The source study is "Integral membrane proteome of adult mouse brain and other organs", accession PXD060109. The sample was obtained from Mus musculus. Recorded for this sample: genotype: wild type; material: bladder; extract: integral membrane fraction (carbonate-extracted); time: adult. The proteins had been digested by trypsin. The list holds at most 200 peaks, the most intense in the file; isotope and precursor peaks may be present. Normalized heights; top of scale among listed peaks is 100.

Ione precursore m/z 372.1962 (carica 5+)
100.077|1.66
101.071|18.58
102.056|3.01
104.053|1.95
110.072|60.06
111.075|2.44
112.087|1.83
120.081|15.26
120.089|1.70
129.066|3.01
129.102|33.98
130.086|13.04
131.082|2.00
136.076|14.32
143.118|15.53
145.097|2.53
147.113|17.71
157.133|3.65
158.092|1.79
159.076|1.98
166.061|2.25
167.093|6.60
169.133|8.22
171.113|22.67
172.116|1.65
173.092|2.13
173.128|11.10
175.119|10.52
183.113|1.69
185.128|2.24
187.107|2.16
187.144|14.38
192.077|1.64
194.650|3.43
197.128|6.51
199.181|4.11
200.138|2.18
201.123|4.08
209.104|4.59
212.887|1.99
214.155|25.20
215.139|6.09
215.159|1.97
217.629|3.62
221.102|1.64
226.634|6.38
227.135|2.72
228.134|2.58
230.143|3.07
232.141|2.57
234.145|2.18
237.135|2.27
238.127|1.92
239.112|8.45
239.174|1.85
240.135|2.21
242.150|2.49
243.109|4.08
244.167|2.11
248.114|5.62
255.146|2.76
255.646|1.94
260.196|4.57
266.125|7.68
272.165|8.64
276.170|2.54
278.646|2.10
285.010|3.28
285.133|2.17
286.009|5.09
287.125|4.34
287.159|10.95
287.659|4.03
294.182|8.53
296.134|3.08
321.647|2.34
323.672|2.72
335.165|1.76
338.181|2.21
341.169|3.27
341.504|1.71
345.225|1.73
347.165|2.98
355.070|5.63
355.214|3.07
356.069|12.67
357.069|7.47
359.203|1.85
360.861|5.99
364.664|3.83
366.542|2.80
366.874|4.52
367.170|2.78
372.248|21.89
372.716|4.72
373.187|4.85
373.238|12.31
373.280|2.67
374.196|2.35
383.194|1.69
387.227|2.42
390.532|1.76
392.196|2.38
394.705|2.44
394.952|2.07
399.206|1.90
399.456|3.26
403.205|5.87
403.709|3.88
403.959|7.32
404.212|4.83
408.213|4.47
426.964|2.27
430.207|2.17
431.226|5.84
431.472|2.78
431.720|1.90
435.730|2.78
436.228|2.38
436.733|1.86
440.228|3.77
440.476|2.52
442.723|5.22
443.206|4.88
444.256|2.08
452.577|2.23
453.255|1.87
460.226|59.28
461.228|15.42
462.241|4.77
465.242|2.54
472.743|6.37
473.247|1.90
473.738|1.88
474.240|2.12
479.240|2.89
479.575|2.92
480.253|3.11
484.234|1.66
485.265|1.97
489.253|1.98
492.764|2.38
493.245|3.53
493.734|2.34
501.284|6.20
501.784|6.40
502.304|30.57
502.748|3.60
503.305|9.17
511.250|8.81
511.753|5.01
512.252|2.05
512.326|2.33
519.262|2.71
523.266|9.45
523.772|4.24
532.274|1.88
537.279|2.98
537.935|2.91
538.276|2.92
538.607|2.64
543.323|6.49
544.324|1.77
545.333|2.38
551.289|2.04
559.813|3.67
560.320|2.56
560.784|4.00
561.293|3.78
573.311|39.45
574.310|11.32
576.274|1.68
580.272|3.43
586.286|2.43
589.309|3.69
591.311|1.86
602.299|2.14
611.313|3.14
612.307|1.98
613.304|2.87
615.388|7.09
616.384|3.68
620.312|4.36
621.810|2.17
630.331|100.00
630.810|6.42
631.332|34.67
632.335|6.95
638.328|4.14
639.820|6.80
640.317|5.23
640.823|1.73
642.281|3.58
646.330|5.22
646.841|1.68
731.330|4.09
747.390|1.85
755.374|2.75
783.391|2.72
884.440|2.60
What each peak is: {"110.072": "immonium H", "111.075": "immonium H isotope", "120.081": "immonium F", "129.102": "a2", "130.086": "y1-NH3", "147.113": "y1", "187.107": "y4+++", "200.138": "a3", "228.134": "b3", "266.125": "internal GAH", "276.170": "y2-H2O", "294.182": "y2", "296.134": "internal HSA", "323.672": "y5++", "338.181": "internal TVH", "341.169": "y8+++", "341.504": "y8+++ isotope", "367.170": "internal GAHT", "374.196": "y9+++", "383.194": "y6-H2O++", "392.196": "y6++", "442.723": "y7++", "511.250": "y8++", "511.753": "y8++ isotope", "512.252": "y8++ 2nd isotope", "560.784": "y9++", "602.299": "y10-H2O++", "611.313": "y10++", "630.810": "y11-H2O++", "639.820": "y11++", "640.317": "y11++ isotope", "640.823": "y11++ 2nd isotope", "646.330": "y5", "783.391": "y6", "884.440": "y7"}
Putative peptide: VGAHTLGTVHTHSAH(cam)FK
Chance of being right: 0.60
Competing matches: VGAHTLGTVHTH(cam)SAHFK 0.10
Positional isomers that this scan does not fully resolve.
Neutral mass: 1855.945 Da